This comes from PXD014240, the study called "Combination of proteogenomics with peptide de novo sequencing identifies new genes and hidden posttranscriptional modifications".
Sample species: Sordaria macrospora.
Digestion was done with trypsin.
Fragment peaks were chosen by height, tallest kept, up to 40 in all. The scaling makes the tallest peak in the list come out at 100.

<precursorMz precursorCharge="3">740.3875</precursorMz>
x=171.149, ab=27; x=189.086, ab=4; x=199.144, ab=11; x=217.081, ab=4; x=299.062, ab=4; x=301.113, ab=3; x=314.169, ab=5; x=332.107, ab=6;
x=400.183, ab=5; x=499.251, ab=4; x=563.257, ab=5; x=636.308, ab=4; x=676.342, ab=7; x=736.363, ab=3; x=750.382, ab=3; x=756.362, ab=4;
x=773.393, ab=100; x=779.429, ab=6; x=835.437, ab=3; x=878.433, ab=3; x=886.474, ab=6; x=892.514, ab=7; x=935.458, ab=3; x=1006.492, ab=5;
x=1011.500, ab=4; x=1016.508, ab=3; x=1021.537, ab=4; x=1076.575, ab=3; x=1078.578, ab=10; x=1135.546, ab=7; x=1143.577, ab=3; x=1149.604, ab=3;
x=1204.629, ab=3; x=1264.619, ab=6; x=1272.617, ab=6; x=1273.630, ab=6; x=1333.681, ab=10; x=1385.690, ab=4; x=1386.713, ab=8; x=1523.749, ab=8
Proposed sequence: VVDANVVHLEQEIPLN[-17.0265]GSFR [fair, 70%]; or something else [speculative, 30%]
Peak assignments:
563.26 → y5
676.34 → y6
773.39 → y7
886.47 → y8
1143.58 → y10
1272.62 → y11
1385.69 → y12
199.14 → b2
314.17 → b3
499.25 → b5
1076.58 → b10
1204.63 → b11
1333.68 → b12
756.36 → y7-NH3
171.15 → a2
301.11 → internal DAN
400.18 → internal VDAN
1273.63 → y11 M+1